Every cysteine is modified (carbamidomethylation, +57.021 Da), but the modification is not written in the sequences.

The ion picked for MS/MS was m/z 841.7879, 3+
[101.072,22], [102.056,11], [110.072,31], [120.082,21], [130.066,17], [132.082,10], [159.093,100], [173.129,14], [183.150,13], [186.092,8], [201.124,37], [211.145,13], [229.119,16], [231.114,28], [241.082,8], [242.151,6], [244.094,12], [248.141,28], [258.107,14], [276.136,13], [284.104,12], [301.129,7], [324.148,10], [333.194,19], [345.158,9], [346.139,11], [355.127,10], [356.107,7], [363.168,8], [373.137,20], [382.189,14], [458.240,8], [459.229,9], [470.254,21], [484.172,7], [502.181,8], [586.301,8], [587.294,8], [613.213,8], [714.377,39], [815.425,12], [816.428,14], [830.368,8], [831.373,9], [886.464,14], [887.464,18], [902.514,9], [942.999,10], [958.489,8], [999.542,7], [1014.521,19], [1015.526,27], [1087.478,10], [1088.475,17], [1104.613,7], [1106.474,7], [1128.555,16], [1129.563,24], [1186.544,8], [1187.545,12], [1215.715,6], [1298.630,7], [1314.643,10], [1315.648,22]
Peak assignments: 902.514 y8, 1215.715 y11 +SIL, 942.999 y17(2+), 999.542 y18(2+) +I, 1104.613 y20(2+) +PL, 229.119 b2 +DL, 201.124 a2, 101.072 imm Q, 102.056 imm E, 110.072 imm H
Best match: DLSPLITNESTHSILTNAQLLSR 90%
Modifications: none | Theoretical neutral mass: 2522.3340 Da | Matched intensity: 16% | Protein: MICOS complex subunit MIC60 (MIC60, Q5A044) | Location: 438-460 | Organism: Candida albicans | Measured neutral mass: 2522.342 Da

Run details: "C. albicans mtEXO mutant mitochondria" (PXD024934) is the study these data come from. Sample source (organism): Candida albicans. The digestion used trypsin. Recorded with HCD fragmentation (instrument: LTQ Orbitrap Elite).